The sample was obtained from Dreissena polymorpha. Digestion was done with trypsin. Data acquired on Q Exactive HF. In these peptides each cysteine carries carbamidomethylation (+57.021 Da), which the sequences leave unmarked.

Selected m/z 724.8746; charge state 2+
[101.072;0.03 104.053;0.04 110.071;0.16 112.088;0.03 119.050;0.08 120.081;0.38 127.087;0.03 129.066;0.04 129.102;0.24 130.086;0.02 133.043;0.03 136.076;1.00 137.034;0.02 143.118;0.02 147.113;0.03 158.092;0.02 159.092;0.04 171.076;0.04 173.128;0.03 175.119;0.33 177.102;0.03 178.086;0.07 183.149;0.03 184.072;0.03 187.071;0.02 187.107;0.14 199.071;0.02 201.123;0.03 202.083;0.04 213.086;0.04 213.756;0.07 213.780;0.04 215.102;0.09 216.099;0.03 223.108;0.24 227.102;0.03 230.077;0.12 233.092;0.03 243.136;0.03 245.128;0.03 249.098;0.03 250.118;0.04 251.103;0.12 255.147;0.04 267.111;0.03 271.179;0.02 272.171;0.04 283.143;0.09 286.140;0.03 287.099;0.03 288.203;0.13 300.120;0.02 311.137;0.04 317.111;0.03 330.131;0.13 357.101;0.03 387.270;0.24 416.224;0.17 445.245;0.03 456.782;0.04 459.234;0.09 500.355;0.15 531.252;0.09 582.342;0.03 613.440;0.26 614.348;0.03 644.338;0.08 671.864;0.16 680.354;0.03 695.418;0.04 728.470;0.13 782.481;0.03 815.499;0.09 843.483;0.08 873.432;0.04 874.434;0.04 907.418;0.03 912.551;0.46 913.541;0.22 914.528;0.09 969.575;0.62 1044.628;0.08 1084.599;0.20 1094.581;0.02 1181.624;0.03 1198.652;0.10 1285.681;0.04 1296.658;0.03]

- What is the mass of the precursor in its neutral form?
  1447.735 Da, found by subtracting 1.00728 from the m/z and multiplying the difference by 2.

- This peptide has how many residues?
  13 residues in total.

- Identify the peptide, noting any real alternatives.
    YSNDGPSDLIVLR | 99%

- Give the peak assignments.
  112.088 (immonium R-NH3); 136.076 (immonium Y); 158.092 (y1-NH3); 175.119 (y1); 184.072 (internal SN-H2O); 202.083 (internal SN); 223.108 (a2); 230.077 (internal ND); 233.092 (b2-H2O); 251.103 (b2); 271.179 (y2-NH3); 287.099 (internal NDG); 288.203 (y2); 300.120 (internal PSD); 317.111 (internal SND); 387.270 (y3); 456.782 (y8++); 500.355 (y4); 613.440 (y5); 728.470 (y6); 815.499 (y7); 912.551 (y8); 969.575 (y9); 1084.599 (y10); 1181.624 (y11-NH3); 1198.652 (y11); 1285.681 (y12)

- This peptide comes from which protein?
  Uncharacterized protein (DPMN_181446, A0A9D4I3Q6), residues 88 to 100 (not unique: other genes encoding it, 1).